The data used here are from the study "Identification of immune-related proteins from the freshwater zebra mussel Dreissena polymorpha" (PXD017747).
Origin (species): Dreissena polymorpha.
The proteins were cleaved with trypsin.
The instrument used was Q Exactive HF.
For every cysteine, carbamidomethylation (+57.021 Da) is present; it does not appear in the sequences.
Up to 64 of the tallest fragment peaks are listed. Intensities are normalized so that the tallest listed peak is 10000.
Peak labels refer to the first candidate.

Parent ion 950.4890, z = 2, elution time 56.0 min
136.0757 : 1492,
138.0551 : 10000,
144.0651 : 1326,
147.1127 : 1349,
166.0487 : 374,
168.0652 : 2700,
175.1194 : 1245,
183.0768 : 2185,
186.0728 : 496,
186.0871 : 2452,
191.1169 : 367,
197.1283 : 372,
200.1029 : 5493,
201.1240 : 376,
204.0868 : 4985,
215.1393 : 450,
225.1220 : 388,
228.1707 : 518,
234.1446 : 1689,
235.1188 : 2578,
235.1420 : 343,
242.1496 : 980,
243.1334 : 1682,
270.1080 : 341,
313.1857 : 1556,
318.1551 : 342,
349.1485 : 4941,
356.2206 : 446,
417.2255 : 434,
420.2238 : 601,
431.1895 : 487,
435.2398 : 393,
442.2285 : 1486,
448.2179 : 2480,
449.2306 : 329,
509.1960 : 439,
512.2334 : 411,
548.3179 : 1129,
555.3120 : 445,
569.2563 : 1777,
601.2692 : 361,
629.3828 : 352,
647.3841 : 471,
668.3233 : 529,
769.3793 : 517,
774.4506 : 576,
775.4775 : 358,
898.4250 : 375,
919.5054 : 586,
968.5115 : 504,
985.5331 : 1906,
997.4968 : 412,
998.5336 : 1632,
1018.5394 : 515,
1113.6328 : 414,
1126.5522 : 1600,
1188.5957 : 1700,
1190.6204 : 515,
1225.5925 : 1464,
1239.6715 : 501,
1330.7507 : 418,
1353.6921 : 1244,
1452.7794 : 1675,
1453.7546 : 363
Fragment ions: [(136.0757, "Y immonium"), (147.1127, "y1"), (186.0871, "b2"), (234.1446, "y2"), (349.1485, "b3"), (420.2238, "a4"), (431.1895, "b4-NH3"), (448.2179, "b4"), (512.2334, "y4"), (569.2563, "y5"), (668.3233, "y6"), (769.3793, "y7"), (774.4506, "b7"), (898.4250, "y8"), (985.5331, "b9-NH3"), (1225.5925, "y11"), (1353.6921, "y12")]
Peptide: ANYVVKVEVETVGYDSK - confident, 99%
Precursor error: +0.5 ppm
Cleavages seen: 13 of 16
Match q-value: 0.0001
Protein: Alpha-macroglobulin receptor-binding domain-containing protein (DPMN_187016, A0A9D4DN83)
Position in protein: 286-302
Taxon: Dreissena polymorpha
Observed mass: 1898.963 Da
Order taken from the database: A1-N2, E8-V9, Y14-D15